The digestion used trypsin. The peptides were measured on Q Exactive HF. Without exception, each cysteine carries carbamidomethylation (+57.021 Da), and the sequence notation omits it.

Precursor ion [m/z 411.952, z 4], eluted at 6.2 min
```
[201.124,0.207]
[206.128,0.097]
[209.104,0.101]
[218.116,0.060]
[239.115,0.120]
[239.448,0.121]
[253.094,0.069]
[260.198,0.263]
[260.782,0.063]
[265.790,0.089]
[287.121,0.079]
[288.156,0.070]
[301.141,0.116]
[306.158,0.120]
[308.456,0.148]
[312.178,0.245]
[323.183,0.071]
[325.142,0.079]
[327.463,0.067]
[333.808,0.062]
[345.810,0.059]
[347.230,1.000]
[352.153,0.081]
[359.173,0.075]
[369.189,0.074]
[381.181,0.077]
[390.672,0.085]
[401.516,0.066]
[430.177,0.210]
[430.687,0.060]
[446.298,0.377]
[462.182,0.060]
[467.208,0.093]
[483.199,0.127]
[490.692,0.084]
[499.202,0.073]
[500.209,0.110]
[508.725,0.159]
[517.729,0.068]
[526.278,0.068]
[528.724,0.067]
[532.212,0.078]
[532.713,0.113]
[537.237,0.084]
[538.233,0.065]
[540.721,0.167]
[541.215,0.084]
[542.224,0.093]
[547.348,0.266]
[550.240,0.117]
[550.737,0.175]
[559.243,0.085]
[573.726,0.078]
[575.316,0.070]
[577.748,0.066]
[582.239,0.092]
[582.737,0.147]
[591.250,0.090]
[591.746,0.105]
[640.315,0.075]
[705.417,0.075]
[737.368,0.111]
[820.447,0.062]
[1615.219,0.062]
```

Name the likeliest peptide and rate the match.
KGHM[Oxidation]AM[Oxidation]HDGTTVSLK
Estimated confidence: 98%

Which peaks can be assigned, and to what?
{"347.230": "y3", "446.298": "y4", "547.348": "y5", "260.198": "y2", "540.721": "b10-H2O²⁺", "306.158": "b3-NH3", "591.746": "b11-H2O²⁺+i", "591.250": "b11-H2O²⁺", "541.215": "b10-NH3²⁺", "490.692": "b9-NH3²⁺", "705.417": "y7", "499.202": "b9²⁺", "323.183": "b3", "288.156": "internal-TVS", "820.447": "y8", "462.182": "b8-NH3²⁺"}

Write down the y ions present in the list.
y2, y3, y4, y5, y7 and y8.

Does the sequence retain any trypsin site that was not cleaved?
The missed-cleavage count is 1, with no cut after K1.

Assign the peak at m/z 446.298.
The peak at m/z 446.298 is the ion y4, which here means the last 4 residues (VSLK), charge 1+.